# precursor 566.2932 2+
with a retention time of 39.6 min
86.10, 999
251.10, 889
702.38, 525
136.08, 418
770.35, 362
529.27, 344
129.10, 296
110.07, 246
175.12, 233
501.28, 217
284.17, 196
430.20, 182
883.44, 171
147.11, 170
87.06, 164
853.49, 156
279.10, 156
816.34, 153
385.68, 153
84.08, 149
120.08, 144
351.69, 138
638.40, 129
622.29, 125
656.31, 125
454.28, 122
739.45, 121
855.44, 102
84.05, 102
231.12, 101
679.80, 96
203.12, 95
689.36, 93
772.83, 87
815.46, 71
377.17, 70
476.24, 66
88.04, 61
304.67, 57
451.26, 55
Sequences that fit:
1. DYNTALGLHK (very high)
Mods: none | Elemental formula: C50H78N14O16 | Theoretical neutral mass: 1130.5720 Da | Precursor mass error: -0.2 ppm | Matched intensity: 53% | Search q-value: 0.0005 | Observed mass: 1130.572 Da
Labelled peaks:
86.10, 999 = imm. L/I
251.10, 889 = a2
702.38, 525 = ?
136.08, 418 = imm. Y
770.35, 362 = ?
529.27, 344 = ?
129.10, 296 = y1-H2O
110.07, 246 = imm. H
175.12, 233 = ?
501.28, 217 = ?
284.17, 196 = y2
430.20, 182 = ?
883.44, 171 = ?
147.11, 170 = y1
87.06, 164 = imm. N
853.49, 156 = y8
279.10, 156 = b2
816.34, 153 = ?
385.68, 153 = ?
84.08, 149 = imm. K-NH3
120.08, 144 = ?
351.69, 138 = ?
638.40, 129 = y6
622.29, 125 = ?
656.31, 125 = ?
454.28, 122 = y4
739.45, 121 = y7
855.44, 102 = ?
84.05, 102 = ?
231.12, 101 = ?
679.80, 96 = ?
203.12, 95 = ?
689.36, 93 = ?
772.83, 87 = ?
815.46, 71 = ?
377.17, 70 = ?
476.24, 66 = ?
88.04, 61 = a1
304.67, 57 = ?
451.26, 55 = ?
Another precursor seems to contribute: DGRGAAQNIIPASTGAAK, charge 3, m/z 566.64; its peaks: b7 656.31, y8 702.38, b8 770.35, y9 815.46, b9 883.44

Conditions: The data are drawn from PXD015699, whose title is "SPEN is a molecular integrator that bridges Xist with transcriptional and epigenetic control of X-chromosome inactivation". Organism of origin: Mus musculus. The sample: material: nuclear extract; extract: GFP-trap immunoprecipitate. The protease used was trypsin. Note that the data were acquired on Q Exactive HF-X with HCD fragmentation.